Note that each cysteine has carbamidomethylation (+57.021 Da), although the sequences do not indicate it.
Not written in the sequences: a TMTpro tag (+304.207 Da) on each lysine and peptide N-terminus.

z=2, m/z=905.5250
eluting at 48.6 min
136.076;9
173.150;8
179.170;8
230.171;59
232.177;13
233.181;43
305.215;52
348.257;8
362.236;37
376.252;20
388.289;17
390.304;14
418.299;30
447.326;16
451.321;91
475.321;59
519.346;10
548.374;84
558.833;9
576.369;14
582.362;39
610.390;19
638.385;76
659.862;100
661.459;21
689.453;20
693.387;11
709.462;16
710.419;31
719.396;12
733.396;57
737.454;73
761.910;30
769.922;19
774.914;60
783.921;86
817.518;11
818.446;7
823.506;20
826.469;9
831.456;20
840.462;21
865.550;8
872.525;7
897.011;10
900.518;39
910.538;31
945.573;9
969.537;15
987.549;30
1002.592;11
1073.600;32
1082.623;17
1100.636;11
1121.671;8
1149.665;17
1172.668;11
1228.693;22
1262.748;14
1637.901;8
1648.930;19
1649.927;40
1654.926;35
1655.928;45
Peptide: GLYVYSLQMK (prob. 99%)
Modified residues: only the fixed ones; Chemical formula: C72[13C]14H138N14[15N]4O21S; Bond coverage: 9 of 9; Protein: WD repeat-containing protein 41 (WDR41, Q9HAD4); Location: 303-312; Protein's organism: Homo sapiens; Residues the ladder does not order: none
Fragment assignments: 451.321 y1 +K | 582.362 y2 +M | 710.419 y3 +Q | 823.506 y4 +L | 910.538 y5 +S | 1073.600 y6 +Y | 1172.668 y7 +V | 362.236 b1 +G | 475.321 b2 +L | 638.385 b3 +Y | 737.454 b4 +V | 900.518 b5 +Y | 987.549 b6 +S | 1100.636 b7 +L | 1228.693 b8 +Q | 693.387 y3-NH3 | 659.862 y8-NH3 2+ | 969.537 b6-H2O | 1082.623 b7-H2O | 447.326 a2 | 610.390 a3 | 709.462 a4 | 872.525 a5 | 897.011 precursor-NH3 2+ | 136.076 immonium Y | 305.215 tag ion

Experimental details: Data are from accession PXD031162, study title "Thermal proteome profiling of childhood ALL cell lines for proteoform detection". Taxon: Homo sapiens. Sample details: material: cells; health: childhood B cell precursor acute lymphoblastic leukemia; extract: soluble protein after heat treatment; fraction: 56. Digestion: trypsin. The instrument was Q Exactive HF, and the fragmentation method was HCD.